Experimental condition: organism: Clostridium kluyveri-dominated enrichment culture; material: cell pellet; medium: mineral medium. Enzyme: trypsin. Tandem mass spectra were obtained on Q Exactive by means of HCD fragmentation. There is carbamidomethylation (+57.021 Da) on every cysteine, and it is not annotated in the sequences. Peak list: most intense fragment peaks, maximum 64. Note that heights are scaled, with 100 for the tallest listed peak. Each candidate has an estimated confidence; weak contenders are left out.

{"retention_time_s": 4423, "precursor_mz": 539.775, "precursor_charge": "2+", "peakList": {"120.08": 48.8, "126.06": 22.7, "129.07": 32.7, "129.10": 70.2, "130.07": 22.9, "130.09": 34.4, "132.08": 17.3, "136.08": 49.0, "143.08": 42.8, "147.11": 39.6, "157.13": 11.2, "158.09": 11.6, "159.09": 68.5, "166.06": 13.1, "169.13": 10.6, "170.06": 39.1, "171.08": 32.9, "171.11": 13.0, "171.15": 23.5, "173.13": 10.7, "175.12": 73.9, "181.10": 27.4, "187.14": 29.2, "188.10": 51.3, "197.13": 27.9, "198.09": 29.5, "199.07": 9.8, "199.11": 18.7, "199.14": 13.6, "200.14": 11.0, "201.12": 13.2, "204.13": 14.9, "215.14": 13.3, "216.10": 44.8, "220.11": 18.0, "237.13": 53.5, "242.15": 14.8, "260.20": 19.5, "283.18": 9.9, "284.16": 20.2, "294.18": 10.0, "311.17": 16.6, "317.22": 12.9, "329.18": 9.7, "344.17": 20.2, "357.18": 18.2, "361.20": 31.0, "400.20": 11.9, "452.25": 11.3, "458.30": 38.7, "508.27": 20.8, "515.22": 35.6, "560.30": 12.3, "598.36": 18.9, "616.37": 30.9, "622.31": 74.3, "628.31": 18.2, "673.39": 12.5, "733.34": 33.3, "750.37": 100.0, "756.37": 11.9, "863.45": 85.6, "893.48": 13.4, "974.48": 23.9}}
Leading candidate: NTLQNFWR, near certain, 99%
PTMs: none
Theoretical neutral mass: 1077.5356 Da
Explained intensity: 45%
Observed mass: 1077.535 Da
Order not fixed by the main ion series: N1-T2
Peak assignments: immonium F (120.08); y1-NH3 (158.09); immonium W (159.09); y1 (175.12); internal TL-CO (187.14); a2 (188.10); internal TL-H2O (197.13); b2-H2O (198.09); b2-NH3 (199.07); internal TL (215.14); b2 (216.10); internal LQ (242.15); b3-H2O (311.17); b3 (329.18); y2-NH3 (344.17); y2 (361.20); y3 (508.27); y4 (622.31); y5-NH3 (733.34); y5 (750.37); y6 (863.45)